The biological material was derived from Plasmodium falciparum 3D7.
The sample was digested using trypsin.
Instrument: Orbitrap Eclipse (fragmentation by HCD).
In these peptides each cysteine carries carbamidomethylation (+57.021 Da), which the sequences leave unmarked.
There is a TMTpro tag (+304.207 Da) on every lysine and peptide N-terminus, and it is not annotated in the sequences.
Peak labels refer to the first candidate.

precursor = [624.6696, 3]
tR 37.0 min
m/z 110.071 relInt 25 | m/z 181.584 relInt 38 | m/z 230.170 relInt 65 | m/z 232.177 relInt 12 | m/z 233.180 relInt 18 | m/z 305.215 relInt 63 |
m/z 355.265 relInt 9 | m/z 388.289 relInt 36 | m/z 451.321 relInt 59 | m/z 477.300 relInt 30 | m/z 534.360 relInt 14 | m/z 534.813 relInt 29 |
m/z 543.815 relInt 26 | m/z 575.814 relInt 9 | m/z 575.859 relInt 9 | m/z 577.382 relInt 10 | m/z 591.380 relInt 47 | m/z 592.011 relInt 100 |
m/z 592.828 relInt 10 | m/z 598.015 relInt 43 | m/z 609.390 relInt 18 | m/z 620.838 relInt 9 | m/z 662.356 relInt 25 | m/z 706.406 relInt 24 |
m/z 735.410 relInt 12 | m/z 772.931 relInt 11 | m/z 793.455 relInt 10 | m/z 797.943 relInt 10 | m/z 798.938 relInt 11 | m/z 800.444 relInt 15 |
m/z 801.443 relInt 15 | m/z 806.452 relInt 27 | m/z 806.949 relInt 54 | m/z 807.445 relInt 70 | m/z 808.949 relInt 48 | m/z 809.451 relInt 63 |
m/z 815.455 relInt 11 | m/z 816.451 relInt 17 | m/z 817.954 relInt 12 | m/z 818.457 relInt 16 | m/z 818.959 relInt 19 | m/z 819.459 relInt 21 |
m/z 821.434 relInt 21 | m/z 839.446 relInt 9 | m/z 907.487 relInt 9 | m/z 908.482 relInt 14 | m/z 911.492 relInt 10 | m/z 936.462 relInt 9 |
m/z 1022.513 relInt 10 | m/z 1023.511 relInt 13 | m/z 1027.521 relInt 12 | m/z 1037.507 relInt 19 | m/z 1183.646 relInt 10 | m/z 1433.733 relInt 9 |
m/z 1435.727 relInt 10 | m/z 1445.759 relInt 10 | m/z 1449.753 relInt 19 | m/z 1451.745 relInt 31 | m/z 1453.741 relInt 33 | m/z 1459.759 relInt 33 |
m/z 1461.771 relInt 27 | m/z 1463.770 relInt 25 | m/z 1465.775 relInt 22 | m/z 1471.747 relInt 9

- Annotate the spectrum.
  - 305.215: tag ion
- 451.321: y1
- 477.300: b3 2+
- 534.360: y2-H3PO4
- 534.813: b4 2+
- 591.380: y3-H3PO4
- 592.011: p-H3PO4 3+
- 620.838: b6 2+
- 662.356: b7-H3PO4 2+
- 706.406: y4-H3PO4
- 821.434: y5-H3PO4
- 936.462: y6-H3PO4
- 1037.507: y7-H3PO4
- 1183.646: b5

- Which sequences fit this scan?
  KTDDDGT[Phospho]K 0.99

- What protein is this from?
  Mannose-6-phosphate isomerase, putative (PF3D7_0801800, Q8IAL6), residues 694 to 701.

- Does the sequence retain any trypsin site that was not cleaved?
  Yes; the enzyme missed 1, after K1.

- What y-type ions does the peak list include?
  y1.

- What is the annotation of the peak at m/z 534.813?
  The ion at m/z 534.813 is b4 2+, corresponding to the first 4 residues (KTDD), charge 2+.